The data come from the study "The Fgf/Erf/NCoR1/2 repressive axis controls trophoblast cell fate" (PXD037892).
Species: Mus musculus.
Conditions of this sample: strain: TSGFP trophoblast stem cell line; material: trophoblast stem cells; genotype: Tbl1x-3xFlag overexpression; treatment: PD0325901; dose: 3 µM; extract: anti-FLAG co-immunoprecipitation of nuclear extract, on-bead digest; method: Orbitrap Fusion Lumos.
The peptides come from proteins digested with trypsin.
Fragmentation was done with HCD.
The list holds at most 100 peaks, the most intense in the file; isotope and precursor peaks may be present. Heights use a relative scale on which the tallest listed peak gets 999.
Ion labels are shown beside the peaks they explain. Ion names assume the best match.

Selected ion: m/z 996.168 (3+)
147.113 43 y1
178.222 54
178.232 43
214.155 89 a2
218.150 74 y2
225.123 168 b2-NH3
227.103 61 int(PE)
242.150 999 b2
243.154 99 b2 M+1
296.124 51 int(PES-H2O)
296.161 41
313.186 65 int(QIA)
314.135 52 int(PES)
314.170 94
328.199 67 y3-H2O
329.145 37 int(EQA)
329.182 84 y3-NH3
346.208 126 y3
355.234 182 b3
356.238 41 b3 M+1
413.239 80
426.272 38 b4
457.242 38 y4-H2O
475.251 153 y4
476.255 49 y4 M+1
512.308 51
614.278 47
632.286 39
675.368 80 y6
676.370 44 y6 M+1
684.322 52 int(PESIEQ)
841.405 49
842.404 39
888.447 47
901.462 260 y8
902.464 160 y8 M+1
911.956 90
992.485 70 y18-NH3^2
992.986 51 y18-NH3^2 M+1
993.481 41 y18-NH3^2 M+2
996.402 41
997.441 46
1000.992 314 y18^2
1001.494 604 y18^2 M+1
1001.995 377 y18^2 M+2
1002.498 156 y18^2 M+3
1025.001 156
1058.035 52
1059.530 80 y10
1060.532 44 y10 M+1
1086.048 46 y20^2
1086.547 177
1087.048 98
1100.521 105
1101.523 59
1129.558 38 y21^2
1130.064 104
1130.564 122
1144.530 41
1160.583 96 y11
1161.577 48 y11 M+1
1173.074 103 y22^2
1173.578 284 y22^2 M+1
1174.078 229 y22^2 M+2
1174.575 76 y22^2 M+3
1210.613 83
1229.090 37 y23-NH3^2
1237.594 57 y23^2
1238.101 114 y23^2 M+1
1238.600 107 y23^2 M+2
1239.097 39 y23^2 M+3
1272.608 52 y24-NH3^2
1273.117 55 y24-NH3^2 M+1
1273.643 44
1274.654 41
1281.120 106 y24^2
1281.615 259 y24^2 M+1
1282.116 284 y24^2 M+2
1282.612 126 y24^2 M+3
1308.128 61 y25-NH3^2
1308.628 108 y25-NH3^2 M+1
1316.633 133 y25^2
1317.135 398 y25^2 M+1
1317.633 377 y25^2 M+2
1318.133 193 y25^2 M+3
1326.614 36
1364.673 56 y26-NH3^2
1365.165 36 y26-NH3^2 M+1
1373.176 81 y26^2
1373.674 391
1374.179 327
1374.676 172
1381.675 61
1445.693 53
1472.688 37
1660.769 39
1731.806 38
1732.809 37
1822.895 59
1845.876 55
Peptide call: IQIASESSGIPERPC[Methylthio]VLTGTPESIEQAK, probability 99%
Elemental formula: C126H212N34O45S2 | Calculated mass: 2985.4787 Da | Matched intensity: 73% | Backbone bonds with an ion: 16 of 27 | Protein's organism: Mus musculus | Neutral mass: 2985.482 Da | Order taken from the database: I1-Q2, G9-I10, P11-L17, G19-T20, P21-E22, S23-I24